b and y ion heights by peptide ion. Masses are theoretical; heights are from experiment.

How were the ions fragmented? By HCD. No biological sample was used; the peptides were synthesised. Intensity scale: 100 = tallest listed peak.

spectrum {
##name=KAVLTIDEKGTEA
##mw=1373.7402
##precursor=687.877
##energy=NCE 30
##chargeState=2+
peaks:
1246.652; 28 [y12],
1175.615; 45 [y11],
1156.657; 7 [b11],
1076.547; 65 [y10],
1055.609; 9 [b10],
998.588; 19 [b9],
963.463; 94 [y9],
870.493; 20 [b8],
862.415; 49 [y8],
749.331; 54 [y7],
741.451; 35 [b7],
643.354; 51 [b12++],
634.304; 45 [y6],
626.424; 33 [b6],
588.311; 3 [y11++],
578.832; 22 [b11++],
528.308; 4 [b10++],
513.340; 33 [b5],
505.262; 36 [y5],
412.292; 100 [b4],
377.167; 6 [y4],
320.145; 6 [y3],
299.208; 80 [b3],
219.098; 13 [y2],
200.139; 39 [b2]
}

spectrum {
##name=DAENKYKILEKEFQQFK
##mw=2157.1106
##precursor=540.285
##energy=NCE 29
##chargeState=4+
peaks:
826.409; 27 [y6],
800.940; 18 [y12++],
719.409; 18 [y11++],
697.367; 55 [y5],
681.702; 91 [y16+++],
671.342; 18 [b16+++],
666.862; 9 [b11++],
658.023; 100 [y15+++],
655.361; 82 [y10++],
615.009; 64 [y14+++],
598.819; 91 [y9++],
576.994; 9 [y13+++],
550.298; 27 [y4],
542.277; 27 [y8++],
534.296; 55 [y12+++],
481.751; 27 [b8++],
477.756; 18 [y7++],
422.240; 9 [y3],
294.181; 27 [y2],
187.071; 45 [b2],
147.113; 82 [y1]
}

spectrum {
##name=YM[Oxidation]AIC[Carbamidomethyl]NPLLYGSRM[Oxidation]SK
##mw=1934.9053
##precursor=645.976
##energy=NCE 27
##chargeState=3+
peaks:
1281.662; 2 [y11],
1167.619; 4 [y10],
979.438; 1 [b8],
957.482; 9 [y8],
886.928; 10 [y15++],
844.398; 14 [y7],
813.411; 100 [y14++],
777.892; 24 [y13++],
769.301; 10 [b6],
721.350; 38 [y12++],
681.335; 10 [y6],
641.335; 7 [y11++],
624.313; 2 [y5],
584.313; 10 [y10++],
495.227; 5 [b4],
479.245; 3 [y8++],
422.703; 2 [y7++],
382.143; 15 [b3],
311.106; 21 [b2],
147.113; 3 [y1]
}

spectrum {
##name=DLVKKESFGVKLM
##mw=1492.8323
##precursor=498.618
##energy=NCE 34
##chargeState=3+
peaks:
1103.609; 16 [b10],
1038.565; 13 [y9],
1004.541; 6 [b9],
947.520; 3 [b8],
910.470; 9 [y8],
800.451; 4 [b7],
781.428; 10 [y7],
713.419; 11 [b6],
694.396; 12 [y6],
689.910; 3 [y12++],
672.898; 20 [b12++],
633.368; 71 [y11++],
616.356; 29 [b11++],
583.834; 54 [y10++],
552.308; 5 [b10++],
547.327; 53 [y5],
519.786; 19 [y9++],
490.306; 9 [y4],
474.263; 3 [b8++],
456.282; 2 [b4],
400.729; 4 [b7++],
391.237; 40 [y3],
357.213; 6 [b6++],
347.701; 7 [y6++],
328.187; 11 [b3],
263.142; 43 [y2],
229.118; 100 [b2],
150.058; 92 [y1]
}

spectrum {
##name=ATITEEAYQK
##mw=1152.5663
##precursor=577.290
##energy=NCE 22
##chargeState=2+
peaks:
1082.536; 1 [y9],
1007.468; 3 [b9],
981.489; 38 [y8],
879.409; 2 [b8],
868.405; 100 [y7],
767.357; 39 [y6],
716.346; 4 [b7],
645.309; 3 [b6],
638.314; 24 [y5],
541.772; 10 [y9++],
516.266; 4 [b5],
509.272; 12 [y4],
491.248; 70 [y8++],
438.235; 14 [y3],
434.706; 4 [y7++],
387.224; 20 [b4],
286.176; 8 [b3],
275.171; 8 [y2],
173.092; 38 [b2],
147.113; 13 [y1]
}

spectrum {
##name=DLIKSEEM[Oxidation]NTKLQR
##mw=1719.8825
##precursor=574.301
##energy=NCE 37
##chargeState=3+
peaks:
1251.600; 6 [y10],
1164.568; 3 [y9],
1035.525; 5 [y8],
906.483; 7 [y7],
815.415; 11 [b7],
759.447; 40 [y6],
746.893; 8 [y12++],
690.351; 55 [y11++],
686.372; 6 [b6],
645.404; 37 [y5],
626.304; 57 [y10++],
582.788; 11 [y9++],
544.357; 60 [y4],
518.266; 15 [y8++],
470.297; 1 [b4],
453.745; 11 [y7++],
416.262; 93 [y3],
408.211; 1 [b7++],
380.227; 7 [y6++],
342.202; 8 [b3],
323.206; 8 [y5++],
303.178; 35 [y2],
272.682; 5 [y4++],
229.118; 100 [b2],
175.119; 60 [y1]
}

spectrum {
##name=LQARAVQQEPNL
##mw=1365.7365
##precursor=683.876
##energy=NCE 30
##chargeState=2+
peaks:
1125.601; 4 [y10],
1024.553; 100 [b9],
895.511; 19 [b8],
767.452; 20 [b7],
639.394; 18 [b6],
600.299; 2 [y5],
540.325; 4 [b5],
512.780; 9 [b9++],
472.240; 3 [y4],
469.288; 3 [b4],
448.259; 5 [b8++],
343.198; 93 [y3],
246.145; 15 [y2],
242.150; 8 [b2],
132.102; 2 [y1]
}

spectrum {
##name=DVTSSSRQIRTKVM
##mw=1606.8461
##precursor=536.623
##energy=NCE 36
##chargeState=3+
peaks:
746.917; 1 [y13++],
729.905; 4 [b13++],
697.383; 100 [y12++],
680.371; 10 [b12++],
646.859; 23 [y11++],
603.343; 5 [y10++],
559.827; 1 [y9++],
316.150; 2 [b3],
249.127; 2 [y2],
215.103; 13 [b2],
150.058; 11 [y1]
}

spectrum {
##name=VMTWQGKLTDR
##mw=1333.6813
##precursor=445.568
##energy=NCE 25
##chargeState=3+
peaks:
1003.532; 1 [y8],
817.453; 11 [y7],
689.394; 12 [y6],
632.373; 1 [y5],
618.314; 55 [y10++],
552.793; 100 [y9++],
504.278; 5 [y4],
502.270; 14 [y8++],
409.230; 6 [y7++],
391.194; 1 [y3],
231.116; 8 [b2],
175.119; 5 [y1]
}

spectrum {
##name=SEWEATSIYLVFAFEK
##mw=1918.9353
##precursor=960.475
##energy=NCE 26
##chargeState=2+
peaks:
1517.789; 19 [y13],
1388.746; 64 [y12],
1317.709; 77 [y11],
1216.661; 76 [y10],
1180.552; 4 [b10],
1129.629; 42 [y9],
1016.545; 100 [y8],
904.405; 3 [b8],
853.482; 31 [y7],
852.438; 14 [y14++],
791.321; 3 [b7],
740.398; 28 [y6],
704.289; 15 [b6],
641.329; 51 [y5],
603.241; 17 [b5],
532.204; 37 [b4],
494.261; 20 [y4],
423.224; 18 [y3],
403.161; 31 [b3],
276.155; 8 [y2],
217.082; 13 [b2],
147.113; 5 [y1]
}

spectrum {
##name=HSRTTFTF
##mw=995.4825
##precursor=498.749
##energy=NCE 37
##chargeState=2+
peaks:
859.431; 68 [y7],
831.411; 9 [b7],
772.399; 11 [y6],
730.363; 46 [b6],
583.295; 29 [b5],
482.247; 3 [b4],
416.209; 20 [b7++],
381.199; 8 [b3],
365.685; 24 [b6++],
292.151; 29 [b5++],
267.134; 35 [y2],
225.098; 12 [b2],
166.086; 100 [y1]
}

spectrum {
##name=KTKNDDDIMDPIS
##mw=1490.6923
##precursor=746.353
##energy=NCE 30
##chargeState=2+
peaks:
1273.573; 4 [b11],
1176.520; 99 [b10],
1061.493; 35 [b9],
930.453; 28 [b8],
817.369; 17 [b7],
702.342; 7 [b6],
693.832; 23 [b12++],
637.290; 32 [b11++],
588.764; 57 [b10++],
587.315; 6 [b5],
531.250; 8 [b9++],
472.288; 2 [b4],
465.730; 10 [b8++],
431.214; 16 [y4],
409.188; 7 [b7++],
358.245; 3 [b3],
316.187; 100 [y3],
230.150; 5 [b2],
219.134; 11 [y2]
}